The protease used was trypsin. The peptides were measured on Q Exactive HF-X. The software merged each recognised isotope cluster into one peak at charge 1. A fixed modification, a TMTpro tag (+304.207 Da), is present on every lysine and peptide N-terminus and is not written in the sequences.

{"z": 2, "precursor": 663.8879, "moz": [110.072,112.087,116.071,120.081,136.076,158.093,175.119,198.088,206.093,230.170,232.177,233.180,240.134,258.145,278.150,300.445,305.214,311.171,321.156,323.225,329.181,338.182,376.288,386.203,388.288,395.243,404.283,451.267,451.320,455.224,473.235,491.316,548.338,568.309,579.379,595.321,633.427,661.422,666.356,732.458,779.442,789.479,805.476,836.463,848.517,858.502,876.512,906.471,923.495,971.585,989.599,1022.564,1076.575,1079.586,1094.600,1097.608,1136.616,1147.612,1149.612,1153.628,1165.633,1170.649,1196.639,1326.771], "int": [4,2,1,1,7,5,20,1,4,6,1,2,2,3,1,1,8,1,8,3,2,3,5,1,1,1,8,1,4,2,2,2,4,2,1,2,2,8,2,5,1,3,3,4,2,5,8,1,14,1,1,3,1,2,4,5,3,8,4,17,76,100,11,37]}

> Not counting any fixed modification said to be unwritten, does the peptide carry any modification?
Nope.

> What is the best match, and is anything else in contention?
  VSGLAGSIYR	high, 99%

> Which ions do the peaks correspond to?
{"y1": 175.119, "y2": 338.182, "y3": 451.267, "y5": 595.321, "y6": 666.356, "y7": 779.442, "y8": 836.463, "y9": 923.495, "b1": 404.283, "b2": 491.316, "b3": 548.338, "b4": 661.422, "b5": 732.458, "b6": 789.479, "b7": 876.512, "b8": 989.599, "y1-NH3": 158.093, "y2-NH3": 321.156, "y9-NH3": 906.471, "b7-H2O": 858.502, "b8-H2O": 971.585, "a1": 376.288, "a4": 633.427, "a7": 848.517, "precursor": 1326.771, "int(SGL-H2O)": 240.134, "int(SGL)": 258.145, "int(SGLA)": 329.181, "imm(R-NH3)": 112.087, "imm(Y)": 136.076, "whole tag": 305.214}

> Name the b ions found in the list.
b1, b2, b3, b4, b5, b6, b7 and b8.

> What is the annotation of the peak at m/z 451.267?
The ion y3 accounts for m/z 451.267: the last 3 residues (IYR), charge 1+.

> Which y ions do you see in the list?
y1, y2, y3, y5, y6, y7, y8 and y9.